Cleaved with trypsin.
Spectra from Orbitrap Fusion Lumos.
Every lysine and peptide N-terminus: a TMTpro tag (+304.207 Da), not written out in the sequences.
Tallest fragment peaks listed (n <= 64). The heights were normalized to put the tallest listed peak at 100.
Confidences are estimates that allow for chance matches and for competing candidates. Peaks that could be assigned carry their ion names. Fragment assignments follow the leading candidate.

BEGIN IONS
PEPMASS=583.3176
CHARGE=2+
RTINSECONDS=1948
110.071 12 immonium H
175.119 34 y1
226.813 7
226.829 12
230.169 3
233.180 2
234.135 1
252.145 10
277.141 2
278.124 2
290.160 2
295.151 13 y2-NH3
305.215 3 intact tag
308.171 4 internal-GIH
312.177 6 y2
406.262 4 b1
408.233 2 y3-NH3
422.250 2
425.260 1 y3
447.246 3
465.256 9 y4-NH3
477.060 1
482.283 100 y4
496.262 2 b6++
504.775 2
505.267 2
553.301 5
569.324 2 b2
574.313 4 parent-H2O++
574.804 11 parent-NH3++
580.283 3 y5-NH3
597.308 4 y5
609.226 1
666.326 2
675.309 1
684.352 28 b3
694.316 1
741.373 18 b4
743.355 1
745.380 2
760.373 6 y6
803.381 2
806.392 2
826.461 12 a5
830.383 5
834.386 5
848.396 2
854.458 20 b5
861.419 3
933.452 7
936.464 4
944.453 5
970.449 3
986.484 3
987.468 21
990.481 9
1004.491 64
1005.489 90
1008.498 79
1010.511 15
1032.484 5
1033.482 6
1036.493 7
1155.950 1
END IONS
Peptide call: TYDGIHR
How sure: high
Modified residues: only the fixed ones | Elemental formula: C45[13C]7H81N13[15N]2O15 | Calculated mass: 1164.6212 Da | Precursor error: -0.5 ppm | Backbone bonds with an ion: 6 of 6 | Observed mass: 1164.621 Da | Order not shown by the fragments: none